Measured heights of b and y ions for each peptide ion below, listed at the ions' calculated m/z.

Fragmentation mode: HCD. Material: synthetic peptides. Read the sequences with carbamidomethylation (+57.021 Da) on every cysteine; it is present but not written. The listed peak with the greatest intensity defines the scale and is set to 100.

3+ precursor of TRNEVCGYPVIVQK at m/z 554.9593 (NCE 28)
[147.113,3.0%] (y1)
[251.124,2.0%] (b4++)
[275.171,6.0%] (y2)
[300.659,2.0%] (b5++)
[342.226,44.0%] (y6++)
[374.240,8.0%] (y3)
[380.674,2.0%] (b6++)
[409.185,6.0%] (b7++)
[423.758,3.0%] (y7++)
[487.324,12.0%] (y4)
[490.716,7.0%] (b8++)
[501.242,14.0%] (b4)
[532.284,2.0%] (y9++)
[539.243,1.0%] (b9++)
[586.392,7.0%] (y5)
[600.310,19.0%] (b5)
[683.445,100.0%] (y6)
[760.341,7.0%] (b6)
[817.362,40.0%] (b7)
[846.508,3.0%] (y7)
[903.530,10.0%] (y8)
[980.425,18.0%] (b8)
[1063.560,5.0%] (y9)

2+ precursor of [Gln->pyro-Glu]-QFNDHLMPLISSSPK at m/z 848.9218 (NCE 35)
[147.113,17.0%] (y1)
[244.166,85.0%] (y2)
[331.198,20.0%] (y3)
[373.151,5.0%] (b3)
[418.230,9.0%] (y4)
[483.711,3.0%] (b8++)
[488.178,4.0%] (b4)
[505.262,26.0%] (y5)
[605.337,7.0%] (y11++)
[618.346,8.0%] (y6)
[625.237,100.0%] (b5)
[731.430,3.0%] (y7)
[738.321,79.0%] (b6)
[828.483,52.0%] (y8)
[869.361,59.0%] (b7)
[959.523,36.0%] (y9)
[966.414,2.0%] (b8)
[1072.607,18.0%] (y10)
[1079.498,24.0%] (b9)
[1192.582,7.0%] (b10)
[1209.666,3.0%] (y11)
[1453.678,2.0%] (b13)

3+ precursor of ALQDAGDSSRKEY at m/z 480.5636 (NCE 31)
[182.081,14.6%] (y1)
[185.128,41.7%] (b2)
[313.187,4.2%] (b3)
[385.196,33.3%] (y6++)
[439.219,4.2%] (y3)
[442.709,12.5%] (y7++)
[471.220,50.0%] (y8++)
[506.738,70.8%] (y9++)
[564.252,100.0%] (y10++)
[595.320,2.1%] (y4)
[628.281,79.2%] (y11++)
[682.352,8.3%] (y5)
[684.823,8.3%] (y12++)
[769.384,22.9%] (y6)
[884.411,8.3%] (y7)
[941.432,20.8%] (y8)
[1012.469,16.7%] (y9)
[1127.496,6.2%] (y10)